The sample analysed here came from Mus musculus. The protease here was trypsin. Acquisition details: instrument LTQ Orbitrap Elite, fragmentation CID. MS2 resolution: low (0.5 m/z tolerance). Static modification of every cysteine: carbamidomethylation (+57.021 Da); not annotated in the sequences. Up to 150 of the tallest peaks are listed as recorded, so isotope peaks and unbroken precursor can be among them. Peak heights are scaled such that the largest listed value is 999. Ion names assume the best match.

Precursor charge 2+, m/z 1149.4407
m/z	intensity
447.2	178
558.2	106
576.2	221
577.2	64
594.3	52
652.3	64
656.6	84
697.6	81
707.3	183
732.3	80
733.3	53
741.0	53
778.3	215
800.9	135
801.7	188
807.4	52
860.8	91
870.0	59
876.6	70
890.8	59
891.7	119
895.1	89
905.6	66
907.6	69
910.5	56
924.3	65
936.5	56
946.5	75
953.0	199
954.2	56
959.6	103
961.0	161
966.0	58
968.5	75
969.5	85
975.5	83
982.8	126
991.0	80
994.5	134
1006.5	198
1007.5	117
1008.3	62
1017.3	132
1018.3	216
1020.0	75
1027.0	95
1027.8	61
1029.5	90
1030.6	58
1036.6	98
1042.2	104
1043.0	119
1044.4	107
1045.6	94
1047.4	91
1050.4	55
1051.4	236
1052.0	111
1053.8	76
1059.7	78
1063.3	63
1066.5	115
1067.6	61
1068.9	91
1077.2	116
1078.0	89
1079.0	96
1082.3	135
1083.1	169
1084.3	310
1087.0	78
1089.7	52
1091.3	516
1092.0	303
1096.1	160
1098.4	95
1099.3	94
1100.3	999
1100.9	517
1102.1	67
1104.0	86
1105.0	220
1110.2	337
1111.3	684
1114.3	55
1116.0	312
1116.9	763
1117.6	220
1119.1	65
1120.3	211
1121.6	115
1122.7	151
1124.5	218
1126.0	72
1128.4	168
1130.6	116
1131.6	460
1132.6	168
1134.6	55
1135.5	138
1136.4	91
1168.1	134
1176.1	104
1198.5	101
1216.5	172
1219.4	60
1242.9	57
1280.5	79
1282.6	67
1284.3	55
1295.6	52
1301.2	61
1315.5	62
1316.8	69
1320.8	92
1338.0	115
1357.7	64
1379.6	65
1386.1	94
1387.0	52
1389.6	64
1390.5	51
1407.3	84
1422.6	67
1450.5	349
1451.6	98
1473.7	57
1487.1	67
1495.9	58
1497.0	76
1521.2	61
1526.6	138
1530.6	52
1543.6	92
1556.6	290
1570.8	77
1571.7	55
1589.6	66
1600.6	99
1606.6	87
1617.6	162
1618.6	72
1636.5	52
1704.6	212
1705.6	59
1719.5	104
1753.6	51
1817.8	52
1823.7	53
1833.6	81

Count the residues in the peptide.
The peptide is 20 residues long.

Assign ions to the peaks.
447.2 y4, 558.2 y5-18, 576.2 y5, 577.2 y5 iso1, 707.3 y6, 778.3 y7, 953.0 y17^2, 968.5 y18-98^2, 1006.5 y9, 1007.5 y9 iso1, 1100.3 p-98^2, 1135.5 y10, 1136.4 y10 iso1, 1282.6 y11, 1407.3 b12, 1422.6 b13-98, 1450.5 y13, 1451.6 y13 iso1, 1606.6 y15-98, 1617.6 y14, 1618.6 y14 iso1, 1704.6 y15 or b15-18, 1753.6 b16-98, 1817.8 y16, 1833.6 b16-18

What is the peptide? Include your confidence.
S(ph)PESLSS(ph)PAM(ox)EDLAMEWGGK
Estimated probability: 85%
Alternatives: S(ph)PESLS(ph)SPAM(ox)EDLAMEWGGK (10%)
The doubt is over which residue is modified.